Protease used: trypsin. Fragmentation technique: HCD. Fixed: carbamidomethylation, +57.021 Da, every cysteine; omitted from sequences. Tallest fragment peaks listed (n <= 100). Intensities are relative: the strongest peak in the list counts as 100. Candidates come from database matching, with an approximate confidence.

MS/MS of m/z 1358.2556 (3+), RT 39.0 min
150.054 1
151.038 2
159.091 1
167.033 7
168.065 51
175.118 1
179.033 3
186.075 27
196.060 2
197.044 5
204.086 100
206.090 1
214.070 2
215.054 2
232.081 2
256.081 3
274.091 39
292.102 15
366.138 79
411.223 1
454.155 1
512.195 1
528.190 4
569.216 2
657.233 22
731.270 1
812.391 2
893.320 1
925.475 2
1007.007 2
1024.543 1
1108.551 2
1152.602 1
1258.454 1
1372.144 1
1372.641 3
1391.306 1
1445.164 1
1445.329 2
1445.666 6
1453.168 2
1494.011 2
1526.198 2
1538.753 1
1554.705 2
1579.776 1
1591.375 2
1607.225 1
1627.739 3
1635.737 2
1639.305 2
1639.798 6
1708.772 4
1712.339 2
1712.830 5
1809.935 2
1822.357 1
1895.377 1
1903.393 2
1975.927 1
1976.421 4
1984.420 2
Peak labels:
y3 +YTK 411.22
y6 +NTW 812.39
y7 +L 925.48
y8 +V 1024.54
y9 +Q 1152.60
HexNAc-2H2O oxonium 168.07
HexNAc-H2O oxonium 186.08
HexNAc oxonium 204.09
NeuAc-H2O oxonium 274.09
NeuAc oxonium 292.10
HexHexNAc oxonium 366.14
HexHexNAcFuc oxonium 512.20
Hex2HexNAc oxonium 528.19
HexHexNAcNeuAc oxonium 657.23
Y1²⁺ 1007.01
Y2²⁺ 1108.55
Y0 1809.94
immonium W 159.09
Peptide call: LN(HexNAc5Hex5Fuc1NeuAc1)DTTLQVLNTWYTK
Est. probability: 90%
Other candidates: none
Mods: an N-glycan of composition HexNAc5Hex5Fuc1NeuAc1 on N2; Molecular formula: C169H270N26O88; Calculated monoisotopic mass: 4071.7452 Da; Order not fixed by the main ion series: L1-L6, N10-W12, Y13-K15